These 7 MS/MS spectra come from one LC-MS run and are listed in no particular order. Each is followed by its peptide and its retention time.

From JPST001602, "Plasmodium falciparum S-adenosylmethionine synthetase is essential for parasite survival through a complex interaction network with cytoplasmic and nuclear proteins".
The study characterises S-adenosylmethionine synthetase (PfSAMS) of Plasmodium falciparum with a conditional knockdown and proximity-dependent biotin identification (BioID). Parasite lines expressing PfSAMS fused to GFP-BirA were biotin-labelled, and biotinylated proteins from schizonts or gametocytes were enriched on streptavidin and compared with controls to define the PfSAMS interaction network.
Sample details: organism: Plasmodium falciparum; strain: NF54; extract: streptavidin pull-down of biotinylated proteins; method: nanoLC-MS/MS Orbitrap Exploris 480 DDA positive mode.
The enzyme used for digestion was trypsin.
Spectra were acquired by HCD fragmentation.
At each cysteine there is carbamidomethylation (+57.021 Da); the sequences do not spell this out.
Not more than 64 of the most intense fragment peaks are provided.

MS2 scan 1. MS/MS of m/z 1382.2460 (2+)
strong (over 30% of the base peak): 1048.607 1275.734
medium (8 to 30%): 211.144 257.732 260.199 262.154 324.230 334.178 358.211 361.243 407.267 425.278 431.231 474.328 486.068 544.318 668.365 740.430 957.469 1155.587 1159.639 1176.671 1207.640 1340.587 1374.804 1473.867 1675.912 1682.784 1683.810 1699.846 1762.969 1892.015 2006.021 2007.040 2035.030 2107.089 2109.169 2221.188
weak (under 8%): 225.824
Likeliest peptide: SVFPLLTNESSDVVVQPYNSILTLK
Certainty: almost certain
Other candidates: none close
Assignments:
mz,ion
211.144,int. PL
260.199,y2
324.230,int. PLL
334.178,b3
358.211,int. FPL
361.243,y3
425.278,int. PLLT
431.231,b4
474.328,y4
544.318,b5
668.365,int. PLLTNE
740.430,b7-H2O
1048.607,y9
1159.639,y10-NH3
1176.671,y10
1275.734,y11
1374.804,y12
1473.867,y13
1675.912,y15
1762.969,y16
1892.015,y17
2006.021,y18
2007.040,y18 iso1
2107.089,y19
Recorded at 45.5 min

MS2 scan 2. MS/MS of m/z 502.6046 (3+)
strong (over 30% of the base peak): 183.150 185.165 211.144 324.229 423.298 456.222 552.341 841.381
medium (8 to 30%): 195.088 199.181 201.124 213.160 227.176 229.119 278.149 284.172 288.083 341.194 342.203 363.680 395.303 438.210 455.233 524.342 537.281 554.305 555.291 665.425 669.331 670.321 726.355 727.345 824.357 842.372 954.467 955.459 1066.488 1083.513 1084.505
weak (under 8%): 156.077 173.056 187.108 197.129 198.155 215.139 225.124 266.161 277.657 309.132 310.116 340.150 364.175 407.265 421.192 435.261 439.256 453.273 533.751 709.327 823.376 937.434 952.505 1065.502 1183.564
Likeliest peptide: PILVELDGDVNGHK
Certainty: almost certain
Other candidates: none close
Assignments:
mz,ion
173.056,int. DG
183.150,a2
185.165,int. LV-CO
195.088,int. GH
199.181,int. IL-CO
201.124,int. VE-CO
211.144,b2
213.160,int. LV
227.176,int. IL
229.119,int. VE
266.161,y2-H2O
277.657,y5++
284.172,y2
288.083,int. DGD
309.132,int. NGH
324.229,b3
341.194,y3
342.203,int. LVE
363.680,y7++
395.303,a4
421.192,y8++
423.298,b4
438.210,y4-NH3
455.233,y4
524.342,a5
537.281,y5-NH3
552.341,b5
554.305,y5
665.425,b6
669.331,y6
709.327,y7-NH3
726.355,y7
823.376,y8-H2O
824.357,y8-NH3
841.381,y8
937.434,y9-NH3
952.505,b9
954.467,y9
1065.502,y10-H2O
1066.488,y10-NH3
1083.513,y10
Recorded at 44.3 min

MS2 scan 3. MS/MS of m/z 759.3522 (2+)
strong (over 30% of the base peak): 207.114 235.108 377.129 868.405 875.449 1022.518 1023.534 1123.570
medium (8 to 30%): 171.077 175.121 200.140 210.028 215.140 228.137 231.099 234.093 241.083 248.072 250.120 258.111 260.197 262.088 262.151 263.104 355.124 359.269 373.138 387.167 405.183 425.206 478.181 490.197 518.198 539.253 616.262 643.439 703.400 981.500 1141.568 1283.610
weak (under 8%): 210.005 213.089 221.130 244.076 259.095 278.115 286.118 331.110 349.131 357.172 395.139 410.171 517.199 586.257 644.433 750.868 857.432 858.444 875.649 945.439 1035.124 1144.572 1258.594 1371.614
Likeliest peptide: FSCTFN[Deamidated]GSQEVLK
Certainty: highly likely
Other candidates: none close
Assignments:
mz,ion
207.114,a2
234.093,int. CT-CO
235.108,b2
244.076,int. CT-H2O
248.072,int. SC
258.111,int. QE
260.197,y2
262.088,int. CT
263.104,int. FN[Deamidated]
359.269,y3
377.129,b3-H2O
395.139,b3
478.181,b4-H2O
703.400,y6
857.432,y8-H2O
875.449,y8
1022.518,y9
1123.570,y10
1283.610,y11
Recorded at 26.8 min

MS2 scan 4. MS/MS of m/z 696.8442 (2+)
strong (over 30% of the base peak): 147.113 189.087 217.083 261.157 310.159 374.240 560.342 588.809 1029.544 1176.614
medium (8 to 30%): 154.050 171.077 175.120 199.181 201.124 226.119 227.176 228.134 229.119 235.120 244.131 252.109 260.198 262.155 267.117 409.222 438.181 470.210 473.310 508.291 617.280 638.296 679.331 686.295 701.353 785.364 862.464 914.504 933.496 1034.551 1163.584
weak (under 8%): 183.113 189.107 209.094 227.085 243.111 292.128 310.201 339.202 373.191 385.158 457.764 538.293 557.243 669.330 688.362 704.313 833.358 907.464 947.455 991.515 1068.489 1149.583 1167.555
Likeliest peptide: SEFDK[Biotin]SVLNK
Certainty: highly likely
Other candidates: none close
Assignments:
mz,ion
147.113,y1
189.087,a2
217.083,b2
228.134,int. LN
244.131,y2-NH3
261.157,y2
374.240,y3
457.764,y6++
470.210,int. DK[Biotin]
473.310,y4
557.243,int. DK[Biotin]S
560.342,y5
588.809,y8++
617.280,int. FDK[Biotin]
704.313,int. FDK[Biotin]S
833.358,b5
1029.544,y7
1176.614,y8
Recorded at 28.5 min

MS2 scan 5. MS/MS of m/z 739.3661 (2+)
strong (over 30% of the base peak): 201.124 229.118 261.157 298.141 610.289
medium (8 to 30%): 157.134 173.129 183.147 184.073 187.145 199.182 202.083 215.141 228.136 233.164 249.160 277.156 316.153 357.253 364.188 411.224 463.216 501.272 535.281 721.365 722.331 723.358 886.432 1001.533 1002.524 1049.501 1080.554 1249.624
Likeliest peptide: DISLYYIFSN[Deamidated]NK
Certainty: highly likely
Other candidates: none close
Assignments:
mz,ion
201.124,a2
229.118,b2
249.160,int. LY-CO
261.157,y2
277.156,int. LY
298.141,b3-H2O
316.153,b3
364.188,int. SLY
411.224,b4-H2O
463.216,y4
610.289,y5
723.358,y6
886.432,y7
1049.501,y8
1249.624,y10
Recorded at 39.1 min

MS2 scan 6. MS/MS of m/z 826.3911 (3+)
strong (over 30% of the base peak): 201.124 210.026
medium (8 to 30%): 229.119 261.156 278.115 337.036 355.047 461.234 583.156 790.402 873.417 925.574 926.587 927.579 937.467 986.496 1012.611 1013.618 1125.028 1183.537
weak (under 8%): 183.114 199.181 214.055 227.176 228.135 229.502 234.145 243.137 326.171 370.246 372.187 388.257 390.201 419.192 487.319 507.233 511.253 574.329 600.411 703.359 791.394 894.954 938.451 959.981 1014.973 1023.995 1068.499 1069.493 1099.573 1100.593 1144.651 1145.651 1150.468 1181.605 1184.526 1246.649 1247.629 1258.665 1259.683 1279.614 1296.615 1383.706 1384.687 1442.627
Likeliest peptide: DLSDEELYEHFIINTFNYSK
Certainty: almost certain
Other candidates: none close
Assignments:
mz,ion
201.124,a2
229.119,b2
234.145,y2
511.253,y4
873.417,y7
894.954,y14++
986.496,y8
1023.995,y16++
1099.573,y9
1125.028,y18++
1246.649,y10
1383.706,y11
Recorded at 41.8 min

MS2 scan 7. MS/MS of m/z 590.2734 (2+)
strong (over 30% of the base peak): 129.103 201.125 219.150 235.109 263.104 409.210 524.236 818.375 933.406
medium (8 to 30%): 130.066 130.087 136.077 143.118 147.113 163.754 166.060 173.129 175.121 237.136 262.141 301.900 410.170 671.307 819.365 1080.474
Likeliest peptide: VFDFFDFDK
Certainty: almost certain
Other candidates: none close
Assignments:
mz,ion
129.103,y1-H2O
130.087,y1-NH3
147.113,y1
219.150,a2
235.109,int. FD-CO
262.141,y2
263.104,int. FD
409.210,y3
410.170,int. FDF
524.236,y4
671.307,y5
818.375,y6
933.406,y7
1080.474,y8
Recorded at 40.7 min